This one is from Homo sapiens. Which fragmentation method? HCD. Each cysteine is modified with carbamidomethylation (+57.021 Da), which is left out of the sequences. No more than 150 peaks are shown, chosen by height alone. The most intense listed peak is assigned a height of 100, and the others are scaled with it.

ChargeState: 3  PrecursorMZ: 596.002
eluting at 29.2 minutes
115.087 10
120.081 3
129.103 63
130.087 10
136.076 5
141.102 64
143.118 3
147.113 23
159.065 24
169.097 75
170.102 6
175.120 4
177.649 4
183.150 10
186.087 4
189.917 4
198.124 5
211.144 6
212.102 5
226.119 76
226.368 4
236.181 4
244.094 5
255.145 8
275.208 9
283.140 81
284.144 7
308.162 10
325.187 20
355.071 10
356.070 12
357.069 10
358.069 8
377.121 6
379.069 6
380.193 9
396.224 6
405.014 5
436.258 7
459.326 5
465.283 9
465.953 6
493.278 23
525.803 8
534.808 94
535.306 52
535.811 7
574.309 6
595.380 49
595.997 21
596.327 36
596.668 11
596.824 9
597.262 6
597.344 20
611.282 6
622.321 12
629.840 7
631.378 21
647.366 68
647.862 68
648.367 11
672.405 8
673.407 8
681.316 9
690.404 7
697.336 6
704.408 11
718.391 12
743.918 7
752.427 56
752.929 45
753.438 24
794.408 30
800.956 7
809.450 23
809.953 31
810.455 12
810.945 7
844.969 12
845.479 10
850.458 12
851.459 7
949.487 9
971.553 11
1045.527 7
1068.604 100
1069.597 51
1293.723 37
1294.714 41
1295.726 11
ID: PANPLPQPPKDGDAIKK
Conf.: 0.99
Formula: C80H132N22O24
Calculated monoisotopic mass: 1784.9785 Da
Cleavages seen: 11 of 16
From protein: Glycine receptor subunit alpha-2 (GLRA2, P23416)
Taxon: Homo sapiens
Assigned peaks: 1068.604: y10, 534.808: y10++, 283.140: b3, 226.119: internal PQ, 169.097: b2, 647.366: y12++, 647.862: y12++ M+1, 141.102: a2, 129.103: y1-H2O, 752.427: y14++, 535.306: y10++ M+1, 752.929: y14++ M+1, 1293.723: y12, 596.327: p+++ M+1, 809.953: y15++ M+1, 753.438: y14++ M+2, 493.278: b5, 809.450: y15++, 147.113: y1, 595.997: p+++, 631.378: y6, 325.187: internal NPL, 718.391: b7, 810.455: y15++ M+2, 844.969: y16++, 971.553: y9, 648.367: y12++ M+2, 130.087: y1-NH3, 183.150: internal PL-CO, 465.283: a5, 275.208: y2, 380.193: b4, 255.145: a3, 525.803: y10-H2O++, 535.811: y10++ M+2, 436.258: internal PLPQ, 284.144: b3 M+1, 743.918: y14-NH3++, 396.224: internal ANPL, 211.144: internal PL, 170.102: b2 M+1, 198.124: internal PQ-CO, 459.326: y4, 212.102: internal NP, 244.094: internal GDA, 186.087: internal AN